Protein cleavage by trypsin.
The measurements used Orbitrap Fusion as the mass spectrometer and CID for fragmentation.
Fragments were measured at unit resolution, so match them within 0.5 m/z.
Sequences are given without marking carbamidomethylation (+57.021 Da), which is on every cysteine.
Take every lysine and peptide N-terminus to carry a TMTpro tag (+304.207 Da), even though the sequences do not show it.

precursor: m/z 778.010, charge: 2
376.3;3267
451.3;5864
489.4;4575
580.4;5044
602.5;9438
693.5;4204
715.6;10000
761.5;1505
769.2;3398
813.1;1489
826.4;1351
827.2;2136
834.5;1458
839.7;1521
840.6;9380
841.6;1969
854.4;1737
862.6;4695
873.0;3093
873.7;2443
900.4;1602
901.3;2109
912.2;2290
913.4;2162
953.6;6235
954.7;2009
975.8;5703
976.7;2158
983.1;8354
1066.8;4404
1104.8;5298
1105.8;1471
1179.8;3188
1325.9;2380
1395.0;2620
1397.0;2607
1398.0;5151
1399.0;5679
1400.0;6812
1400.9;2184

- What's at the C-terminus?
  Lysine (K)

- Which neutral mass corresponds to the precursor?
  Multiplying (m/z − 1.00728) by 2 gives a neutral mass of 1554.005 Da.

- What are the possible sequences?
  #1 ALLIFLEK (confidence 99%)

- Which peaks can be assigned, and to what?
  m/z 376.3: b1
m/z 451.3: y1
m/z 489.4: b2
m/z 580.4: y2
m/z 602.5: b3
m/z 693.5: y3
m/z 715.6: b4
m/z 769.2: p-18^2
m/z 840.6: y4
m/z 841.6: y4+i
m/z 862.6: b5
m/z 953.6: y5
m/z 954.7: y5+i
m/z 975.8: b6
m/z 976.7: b6+i
m/z 1066.8: y6
m/z 1104.8: b7
m/z 1105.8: b7+i
m/z 1179.8: y7

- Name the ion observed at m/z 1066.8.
  The ion y6 accounts for m/z 1066.8: the last 6 residues (LIFLEK), charge 1+.

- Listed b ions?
  b1, b2, b3, b4, b5, b6 and b7.